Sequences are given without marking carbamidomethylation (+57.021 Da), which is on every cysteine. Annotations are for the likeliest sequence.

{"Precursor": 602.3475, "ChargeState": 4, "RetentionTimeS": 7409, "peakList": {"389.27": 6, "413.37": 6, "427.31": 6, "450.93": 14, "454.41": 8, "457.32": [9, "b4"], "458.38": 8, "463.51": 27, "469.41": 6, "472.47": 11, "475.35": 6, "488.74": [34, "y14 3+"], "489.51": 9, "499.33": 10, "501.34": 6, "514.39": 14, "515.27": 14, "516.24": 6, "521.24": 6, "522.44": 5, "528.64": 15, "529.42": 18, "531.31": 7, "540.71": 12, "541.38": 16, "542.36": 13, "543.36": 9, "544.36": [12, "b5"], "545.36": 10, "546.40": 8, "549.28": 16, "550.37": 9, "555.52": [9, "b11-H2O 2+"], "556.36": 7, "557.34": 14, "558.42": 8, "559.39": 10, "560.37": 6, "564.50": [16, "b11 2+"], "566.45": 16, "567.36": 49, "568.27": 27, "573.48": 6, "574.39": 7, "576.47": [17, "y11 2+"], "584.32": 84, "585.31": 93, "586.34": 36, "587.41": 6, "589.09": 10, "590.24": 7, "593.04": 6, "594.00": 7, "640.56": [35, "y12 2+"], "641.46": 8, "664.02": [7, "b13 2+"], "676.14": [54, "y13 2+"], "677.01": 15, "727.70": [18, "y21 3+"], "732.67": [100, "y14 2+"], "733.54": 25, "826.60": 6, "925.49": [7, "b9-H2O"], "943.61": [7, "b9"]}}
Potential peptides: {"LLTESVNSVIAQAPPVAQEALKK": "99%"}
PTMs: none
Elemental formula: C107H184N28O34
Matched intensity: 30%
Bond coverage: 8 of 22
Species: Homo sapiens
Precursor neutral mass: 2405.361 Da

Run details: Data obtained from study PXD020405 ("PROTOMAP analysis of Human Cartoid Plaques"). This one is from Homo sapiens. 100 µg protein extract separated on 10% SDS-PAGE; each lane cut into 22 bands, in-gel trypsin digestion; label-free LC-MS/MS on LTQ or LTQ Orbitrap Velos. Conditions of this sample: material: carotid atherosclerotic plaque tissue; clinical group: carotid atherosclerosis; method: SDS-PAGE in-gel tryptic digest, label-free LC-MS/MS; fraction: gel band 1. Enzymatic digestion was performed using trypsin. Dissociation method: CID. Expect fragment mass errors of up to 0.5 m/z.